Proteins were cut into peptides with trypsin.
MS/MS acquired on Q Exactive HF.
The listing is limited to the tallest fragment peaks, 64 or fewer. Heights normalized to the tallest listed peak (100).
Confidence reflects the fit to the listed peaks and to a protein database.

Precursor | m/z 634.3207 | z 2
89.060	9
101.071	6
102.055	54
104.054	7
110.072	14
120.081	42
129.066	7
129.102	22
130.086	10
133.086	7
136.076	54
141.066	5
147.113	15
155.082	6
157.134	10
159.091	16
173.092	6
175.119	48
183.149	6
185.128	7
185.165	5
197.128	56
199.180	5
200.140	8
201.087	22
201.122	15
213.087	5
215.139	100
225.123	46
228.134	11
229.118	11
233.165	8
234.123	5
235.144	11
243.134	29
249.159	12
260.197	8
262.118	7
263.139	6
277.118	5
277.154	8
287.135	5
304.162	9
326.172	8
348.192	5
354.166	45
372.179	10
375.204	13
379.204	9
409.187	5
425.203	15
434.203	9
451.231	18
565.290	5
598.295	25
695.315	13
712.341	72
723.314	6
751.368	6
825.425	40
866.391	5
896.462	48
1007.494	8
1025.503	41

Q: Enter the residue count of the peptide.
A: The peptide is 10 residues long.

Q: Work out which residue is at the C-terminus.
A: Arginine, symbol R.

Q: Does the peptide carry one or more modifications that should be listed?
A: No, there is none to report.

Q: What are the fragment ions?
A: 175.119 (y(1)), 304.162 (y(2)), 451.231 (y(3)), 598.295 (y(4)), 712.341 (y(5)), 825.425 (y(6)), 896.462 (y(7)), 1025.503 (y(8)), 243.134 (b(2)), 372.179 (b(3)), 287.135 (y(2)-NH3), 434.203 (y(3)-NH3), 695.315 (y(5)-NH3), 1007.494 (y(8)-H2O), 225.123 (b(2)-H2O), 354.166 (b(3)-H2O), 425.203 (b(4)-H2O), 102.055 (a(1)), 215.139 (a(2)), 157.134 (internal AI-CO), 173.092 (internal EA-CO), 185.128 (internal AI), 200.140 (internal IN-CO), 201.087 (internal EA), 228.134 (internal IN), 234.123 (internal NF-CO), 262.118 (internal NF), 277.118 (internal FE), 375.204 (internal INF), 409.187 (internal NFF), 120.081 (immonium F)

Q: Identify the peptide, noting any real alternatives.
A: ELEAINFFER
Match confidence: 0.99

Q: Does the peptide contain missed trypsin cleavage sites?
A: The peptide contains none.

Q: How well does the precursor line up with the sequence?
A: The calculated m/z comes out at 634.3195, for an error of +1.9 ppm.